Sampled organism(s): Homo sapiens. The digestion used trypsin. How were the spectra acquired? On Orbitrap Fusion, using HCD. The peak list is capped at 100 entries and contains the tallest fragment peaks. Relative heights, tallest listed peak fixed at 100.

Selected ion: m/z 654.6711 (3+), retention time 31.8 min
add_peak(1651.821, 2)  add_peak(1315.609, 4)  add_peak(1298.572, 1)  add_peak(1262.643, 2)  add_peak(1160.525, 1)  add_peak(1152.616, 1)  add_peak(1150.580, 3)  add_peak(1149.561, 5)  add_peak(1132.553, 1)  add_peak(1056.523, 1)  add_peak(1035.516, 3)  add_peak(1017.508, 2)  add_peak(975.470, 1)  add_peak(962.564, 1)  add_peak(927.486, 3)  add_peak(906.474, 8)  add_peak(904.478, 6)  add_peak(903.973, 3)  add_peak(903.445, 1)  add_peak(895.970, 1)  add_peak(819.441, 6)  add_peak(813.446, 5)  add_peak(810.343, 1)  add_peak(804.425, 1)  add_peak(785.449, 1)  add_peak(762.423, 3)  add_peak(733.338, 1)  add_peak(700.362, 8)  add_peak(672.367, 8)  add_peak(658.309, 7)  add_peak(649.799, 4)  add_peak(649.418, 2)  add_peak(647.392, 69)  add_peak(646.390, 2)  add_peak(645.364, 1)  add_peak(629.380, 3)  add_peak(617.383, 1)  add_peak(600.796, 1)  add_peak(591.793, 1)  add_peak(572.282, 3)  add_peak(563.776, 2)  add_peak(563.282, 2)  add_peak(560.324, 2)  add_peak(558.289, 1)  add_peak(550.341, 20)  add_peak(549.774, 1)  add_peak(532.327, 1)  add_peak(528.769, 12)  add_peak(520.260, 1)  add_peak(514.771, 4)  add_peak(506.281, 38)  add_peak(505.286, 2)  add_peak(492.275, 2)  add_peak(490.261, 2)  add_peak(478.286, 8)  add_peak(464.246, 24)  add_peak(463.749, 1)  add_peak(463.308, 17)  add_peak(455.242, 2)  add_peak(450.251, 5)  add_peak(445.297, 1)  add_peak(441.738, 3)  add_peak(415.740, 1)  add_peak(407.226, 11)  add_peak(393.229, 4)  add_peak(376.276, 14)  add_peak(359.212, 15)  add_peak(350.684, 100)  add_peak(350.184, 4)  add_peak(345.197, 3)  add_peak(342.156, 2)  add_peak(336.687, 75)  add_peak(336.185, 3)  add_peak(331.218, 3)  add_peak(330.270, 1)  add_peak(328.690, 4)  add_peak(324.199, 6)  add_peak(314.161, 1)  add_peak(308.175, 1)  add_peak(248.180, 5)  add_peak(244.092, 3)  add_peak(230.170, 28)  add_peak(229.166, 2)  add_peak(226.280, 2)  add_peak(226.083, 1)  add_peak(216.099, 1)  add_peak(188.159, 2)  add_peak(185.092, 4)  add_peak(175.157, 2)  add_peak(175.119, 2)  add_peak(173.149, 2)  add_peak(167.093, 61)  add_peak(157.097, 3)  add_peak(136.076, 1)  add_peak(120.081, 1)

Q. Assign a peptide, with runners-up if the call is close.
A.
1) (tmt)-EFH(cam)LNESGDPSSK(tmt) [good]

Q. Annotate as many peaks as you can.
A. 120.081 (Imm-F), 157.097 (int PS-CO), 185.092 (int PS), 216.099 (int NE-CO), 226.083 (int NE-H2O), 230.170 (intact tag), 244.092 (int NE), 314.161 (int FH(cam)-CO), 324.199 (y4 2+), 331.218 (a1), 342.156 (int FH(cam)), 350.684 (b3 2+), 359.212 (b1), 376.276 (y1), 407.226 (b4 2+), 445.297 (y2-H2O), 455.242 (b5-H2O 2+), 463.308 (y2), 464.246 (b5 2+), 478.286 (a2), 506.281 (b2), 520.260 (b6-NH3 2+), 528.769 (b6 2+), 532.327 (y3-H2O), 550.341 (y3), 563.282 (b7-H2O 2+), 563.776 (b7-NH3 2+), 572.282 (b7 2+), 591.793 (b8-H2O 2+), 600.796 (b8 2+), 629.380 (y4-H2O), 647.392 (y4), 649.799 (b9-NH3 2+), 658.309 (b9 2+), 672.367 (a3), 700.362 (b3), 762.423 (y5), 785.449 (a4), 813.446 (b4), 819.441 (y6), 906.474 (y7), 927.486 (b5), 1017.508 (y8-H2O), 1035.516 (y8), 1056.523 (b6), 1149.561 (y9), 1262.643 (y10), 1315.609 (b9)

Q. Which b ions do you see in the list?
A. b1, b2, b3, b4, b5, b6, b7, b8 and b9.

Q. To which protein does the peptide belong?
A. Protein SET (SET, Q01105), residues 155 to 167; number of other genes with the same peptide: 1.

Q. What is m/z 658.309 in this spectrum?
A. The peak at m/z 658.309 is b9 2+: the first 9 residues (EFHLNESGD), charge 2+.